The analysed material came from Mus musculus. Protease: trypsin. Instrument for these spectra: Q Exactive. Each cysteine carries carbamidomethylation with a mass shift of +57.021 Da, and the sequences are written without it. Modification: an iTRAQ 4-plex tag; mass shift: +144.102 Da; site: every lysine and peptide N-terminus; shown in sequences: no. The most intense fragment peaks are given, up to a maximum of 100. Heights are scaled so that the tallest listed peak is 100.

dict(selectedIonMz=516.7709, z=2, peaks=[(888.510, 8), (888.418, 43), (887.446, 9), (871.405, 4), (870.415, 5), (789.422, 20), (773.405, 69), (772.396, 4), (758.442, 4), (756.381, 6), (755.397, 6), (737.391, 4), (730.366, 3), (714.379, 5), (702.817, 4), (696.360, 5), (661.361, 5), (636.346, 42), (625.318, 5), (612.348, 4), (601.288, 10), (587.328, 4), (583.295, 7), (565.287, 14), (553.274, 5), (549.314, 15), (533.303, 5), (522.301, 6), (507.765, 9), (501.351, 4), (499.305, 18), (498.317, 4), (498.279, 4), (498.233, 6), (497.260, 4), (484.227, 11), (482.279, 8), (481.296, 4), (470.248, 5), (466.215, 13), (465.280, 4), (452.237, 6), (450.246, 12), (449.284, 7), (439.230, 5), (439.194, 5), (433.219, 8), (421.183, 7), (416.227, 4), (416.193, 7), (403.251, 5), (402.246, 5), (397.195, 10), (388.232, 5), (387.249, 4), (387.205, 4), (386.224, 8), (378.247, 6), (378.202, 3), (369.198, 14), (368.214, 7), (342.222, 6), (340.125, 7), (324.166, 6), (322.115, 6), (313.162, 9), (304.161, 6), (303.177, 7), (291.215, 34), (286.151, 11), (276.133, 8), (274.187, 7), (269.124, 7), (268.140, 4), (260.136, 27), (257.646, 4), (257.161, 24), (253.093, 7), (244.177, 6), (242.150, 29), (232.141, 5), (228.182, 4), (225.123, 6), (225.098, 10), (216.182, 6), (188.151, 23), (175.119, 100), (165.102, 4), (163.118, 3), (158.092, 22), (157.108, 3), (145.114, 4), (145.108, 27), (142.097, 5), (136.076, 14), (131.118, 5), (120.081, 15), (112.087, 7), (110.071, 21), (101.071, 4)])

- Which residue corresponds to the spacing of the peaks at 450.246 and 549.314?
  Gap: 99.068 | Match: valine (V) | Residue mass: 99.068

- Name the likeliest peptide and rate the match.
  DHSVFQR
Certainty: 99%

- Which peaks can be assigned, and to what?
  imm Q 101.071, imm H 110.071, imm R-NH3 112.087, imm F 120.081, tag ion 145.108, y1-H2O 157.108, y1-NH3 158.092, y1 175.119, HS internal 225.098, a1 232.141, b1 260.136, FQ internal 276.133, y2-NH3 286.151, y2 303.177, HSV internal 324.166, a2 369.198, y6-H2O(2+) 378.202, y6(2+) 387.205, b2 397.195, y3-NH3 433.219, y3 450.246, b3-H2O 466.215, b3 484.227, p-H2O(2+) 507.765, y4 549.314, b4-H2O 565.287, b4 583.295, y5 636.346, b5 730.366, y6-H2O 755.397, y6-NH3 756.381, y6 773.405

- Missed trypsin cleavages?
  Zero.

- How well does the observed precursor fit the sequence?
  The calculated m/z equals 516.7708; accordingly, the error equals +0.2 ppm.

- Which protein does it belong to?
  DnaJ homolog subfamily A member 4 (Dnaja4, Q9JMC3), residues 248 to 254.